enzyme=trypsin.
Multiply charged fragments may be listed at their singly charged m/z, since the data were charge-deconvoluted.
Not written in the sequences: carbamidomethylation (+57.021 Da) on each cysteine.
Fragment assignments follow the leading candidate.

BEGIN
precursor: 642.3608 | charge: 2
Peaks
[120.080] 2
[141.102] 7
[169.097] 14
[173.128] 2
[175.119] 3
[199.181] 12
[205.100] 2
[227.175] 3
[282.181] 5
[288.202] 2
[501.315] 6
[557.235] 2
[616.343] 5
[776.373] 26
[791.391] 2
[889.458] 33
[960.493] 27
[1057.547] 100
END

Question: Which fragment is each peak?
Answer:
  175.119 y1
  288.202 y2
  501.315 y4
  616.343 y5
  776.373 y6
  889.458 y7
  960.493 y8
  1057.547 y9
  227.175 b2
  199.181 a2
  141.102 int(PA-CO)
  169.097 int(PA)
  282.181 int(LPA)
  557.235 int(PALCD)

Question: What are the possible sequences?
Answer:
1. LLPALCDNVIR (confidence 99%)

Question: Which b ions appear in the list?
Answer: b2.

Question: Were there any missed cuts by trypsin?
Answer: Count: 0.

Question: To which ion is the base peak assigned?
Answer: m/z 1057.547, ion y9, the last 9 residues (PALCDNVIR), charge 1+.